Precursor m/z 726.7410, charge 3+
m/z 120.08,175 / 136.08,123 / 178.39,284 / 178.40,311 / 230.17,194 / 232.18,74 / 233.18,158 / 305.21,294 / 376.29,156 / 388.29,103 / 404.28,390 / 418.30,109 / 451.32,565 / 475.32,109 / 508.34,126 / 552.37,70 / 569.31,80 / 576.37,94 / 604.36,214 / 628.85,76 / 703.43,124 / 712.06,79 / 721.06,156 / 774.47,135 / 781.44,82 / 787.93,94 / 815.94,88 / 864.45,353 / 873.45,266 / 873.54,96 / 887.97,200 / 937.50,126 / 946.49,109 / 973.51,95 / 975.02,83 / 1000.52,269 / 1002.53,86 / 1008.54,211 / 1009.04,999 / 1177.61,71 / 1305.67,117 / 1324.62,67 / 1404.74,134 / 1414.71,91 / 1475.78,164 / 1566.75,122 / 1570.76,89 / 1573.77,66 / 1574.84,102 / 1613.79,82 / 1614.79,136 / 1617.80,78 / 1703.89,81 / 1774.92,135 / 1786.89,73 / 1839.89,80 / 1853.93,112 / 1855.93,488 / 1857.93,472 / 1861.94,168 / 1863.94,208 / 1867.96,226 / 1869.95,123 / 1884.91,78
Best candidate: [+304.2071]-VAEVAVQNFITNDK[+304.2071] + a sodium ion in place of a proton (+21.982 Da) (site open)
Assignment confidence: probable
Protein's organism: Saccharomyces cerevisiae; Neutral mass: 2177.201 Da
Assigned peaks:
imm(F)	120.08
whole tag	305.21
a1	376.29
b1	404.28
y1	451.32
b2	475.32
a3	576.37
b3	604.36
b4	703.43
prec-NH3^3	721.06
b5	774.47
y11^2	787.93
b6	873.54
y13^2	887.97
y7	1177.61
y8	1305.67
y9	1404.74
y10	1475.78
y11	1574.84
y12	1703.89
y13	1774.92

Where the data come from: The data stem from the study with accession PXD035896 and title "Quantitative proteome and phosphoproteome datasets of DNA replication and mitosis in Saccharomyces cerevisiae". Source species: Saccharomyces cerevisiae. The study profiles proteome and phosphoproteome changes during S-phase progression and mitotic arrest in budding yeast. Triplicate cultures were synchronized in G1 with alpha factor and released into fresh medium (harvested at 30 and 40 min, early and late S-phase) or into nocodazole (harvested at 90 min, mitotic arrest). Samples were multiplexed with TMT isobaric tags. Sample details: strain: W303; material: cells; genotype: wild type; medium: YEPD (yeast extract, peptone, glucose); method: TMT isobaric labelling. The sample was digested using trypsin. Precursor fragmentation: HCD.